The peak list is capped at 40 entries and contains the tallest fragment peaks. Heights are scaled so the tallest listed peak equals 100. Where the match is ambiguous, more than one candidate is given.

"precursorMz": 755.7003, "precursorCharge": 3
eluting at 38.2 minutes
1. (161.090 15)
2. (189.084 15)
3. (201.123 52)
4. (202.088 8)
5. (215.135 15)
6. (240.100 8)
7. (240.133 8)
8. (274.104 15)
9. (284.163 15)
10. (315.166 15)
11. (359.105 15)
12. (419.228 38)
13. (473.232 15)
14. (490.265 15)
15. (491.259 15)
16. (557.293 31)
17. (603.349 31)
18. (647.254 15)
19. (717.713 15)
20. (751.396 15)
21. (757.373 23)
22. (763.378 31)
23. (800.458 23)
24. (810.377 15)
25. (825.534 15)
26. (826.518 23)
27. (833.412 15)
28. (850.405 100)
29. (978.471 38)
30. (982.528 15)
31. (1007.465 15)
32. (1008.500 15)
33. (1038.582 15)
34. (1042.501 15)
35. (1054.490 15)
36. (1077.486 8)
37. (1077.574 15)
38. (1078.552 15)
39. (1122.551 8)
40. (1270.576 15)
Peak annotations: a2+ 201.12; y3-NH3+ 315.17; y4+ 419.23; y5-NH3+ 473.23; y5+ 490.27; b5+ 557.29; y6+ 603.35; y7+ 763.38; y14-H2O++ 810.38; y8+ 850.41; y9+ 978.47
Suggested sequence: DLTNLAFYSYVQSC[Carbamidomethyl]LASNAK
Est. probability: 0.90
Mods: carbamidomethylation on C14
Molecular formula: C100H153N25O33S
Precursor mass error: +0.3 ppm
Share of listed intensity explained: 47%
Cleavages seen: 7 of 19
Residues whose order the peaks leave open: D1-L5, A6-V11, S17-K20

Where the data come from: Sample conditions: organism: Schwanniomyces etchellsii; strain: CECT 11406; material: yeast cells. Protein cleavage by trypsin. Note that the instrument was TripleTOF 6600+.